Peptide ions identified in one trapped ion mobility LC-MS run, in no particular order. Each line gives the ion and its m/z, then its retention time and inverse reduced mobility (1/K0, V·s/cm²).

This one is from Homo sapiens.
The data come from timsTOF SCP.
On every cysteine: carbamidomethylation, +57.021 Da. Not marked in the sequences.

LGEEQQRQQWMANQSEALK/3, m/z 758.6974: 27.2 min, 1/K0 0.901
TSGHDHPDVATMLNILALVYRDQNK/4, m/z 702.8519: 57.3 min, 1/K0 0.985
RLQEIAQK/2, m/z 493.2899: 12.2 min, 1/K0 0.852
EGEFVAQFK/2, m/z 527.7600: 30.1 min, 1/K0 0.850
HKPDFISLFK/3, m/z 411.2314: 37.4 min, 1/K0 0.734
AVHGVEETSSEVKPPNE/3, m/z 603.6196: 18.8 min, 1/K0 0.891
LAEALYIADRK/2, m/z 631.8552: 27.5 min, 1/K0 0.975
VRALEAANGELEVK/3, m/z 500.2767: 26.0 min, 1/K0 0.823
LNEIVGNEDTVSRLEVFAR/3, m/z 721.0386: 43.3 min, 1/K0 0.947
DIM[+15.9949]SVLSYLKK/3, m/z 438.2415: 23.2 min, 1/K0 0.716
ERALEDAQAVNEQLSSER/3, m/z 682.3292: 26.9 min, 1/K0 0.864
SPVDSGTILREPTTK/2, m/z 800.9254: 25.6 min, 1/K0 1.058
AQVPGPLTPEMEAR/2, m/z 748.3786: 32.7 min, 1/K0 1.012
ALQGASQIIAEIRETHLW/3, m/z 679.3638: 57.4 min, 1/K0 0.933
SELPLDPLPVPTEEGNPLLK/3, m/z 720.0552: 55.7 min, 1/K0 0.892
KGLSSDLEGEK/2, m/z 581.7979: 15.6 min, 1/K0 0.906
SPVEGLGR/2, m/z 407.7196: 17.1 min, 1/K0 0.748
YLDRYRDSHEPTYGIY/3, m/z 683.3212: 28.6 min, 1/K0 0.882
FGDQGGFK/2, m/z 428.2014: 17.3 min, 1/K0 0.727
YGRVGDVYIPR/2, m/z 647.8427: 27.4 min, 1/K0 0.945
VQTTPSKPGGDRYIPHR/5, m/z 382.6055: 14.9 min, 1/K0 0.727
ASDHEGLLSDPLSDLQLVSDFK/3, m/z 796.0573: 59.3 min, 1/K0 0.945
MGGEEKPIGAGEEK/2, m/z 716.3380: 13.1 min, 1/K0 0.988
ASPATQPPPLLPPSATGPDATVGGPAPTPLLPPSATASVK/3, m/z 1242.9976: 50.9 min, 1/K0 1.219
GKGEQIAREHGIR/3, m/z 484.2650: 11.5 min, 1/K0 0.774
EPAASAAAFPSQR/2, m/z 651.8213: 21.0 min, 1/K0 0.939
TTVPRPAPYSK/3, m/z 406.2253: 15.8 min, 1/K0 0.777
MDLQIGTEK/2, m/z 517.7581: 27.5 min, 1/K0 0.837
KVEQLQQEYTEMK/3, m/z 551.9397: 22.4 min, 1/K0 0.811
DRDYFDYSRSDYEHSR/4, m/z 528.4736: 21.7 min, 1/K0 0.788
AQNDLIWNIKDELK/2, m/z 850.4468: 43.1 min, 1/K0 1.165
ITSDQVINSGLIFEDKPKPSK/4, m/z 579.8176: 37.3 min, 1/K0 0.842
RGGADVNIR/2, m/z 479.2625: 12.4 min, 1/K0 0.810
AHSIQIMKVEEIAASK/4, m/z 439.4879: 31.6 min, 1/K0 0.779
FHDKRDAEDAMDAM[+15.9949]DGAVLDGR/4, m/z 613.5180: 33.2 min, 1/K0 0.884
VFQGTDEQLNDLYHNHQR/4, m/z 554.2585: 28.2 min, 1/K0 0.802
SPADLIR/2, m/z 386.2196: 23.4 min, 1/K0 0.741
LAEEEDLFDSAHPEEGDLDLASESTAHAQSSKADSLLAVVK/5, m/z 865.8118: 45.8 min, 1/K0 1.074
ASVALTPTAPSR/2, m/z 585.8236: 22.8 min, 1/K0 0.884
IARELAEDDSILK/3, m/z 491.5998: 28.8 min, 1/K0 0.830
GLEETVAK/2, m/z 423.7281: 15.8 min, 1/K0 0.753
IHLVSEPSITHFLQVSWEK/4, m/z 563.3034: 49.6 min, 1/K0 0.824
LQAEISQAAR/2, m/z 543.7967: 18.3 min, 1/K0 0.867
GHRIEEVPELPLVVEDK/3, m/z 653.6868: 39.3 min, 1/K0 0.834
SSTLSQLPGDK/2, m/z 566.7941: 21.1 min, 1/K0 0.866
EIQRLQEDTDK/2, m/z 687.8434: 13.5 min, 1/K0 0.958
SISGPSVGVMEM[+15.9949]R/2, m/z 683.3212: 34.5 min, 1/K0 0.967
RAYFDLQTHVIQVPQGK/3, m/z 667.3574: 36.3 min, 1/K0 0.874
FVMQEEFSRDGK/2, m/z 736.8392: 27.0 min, 1/K0 1.021
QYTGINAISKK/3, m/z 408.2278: 17.9 min, 1/K0 0.705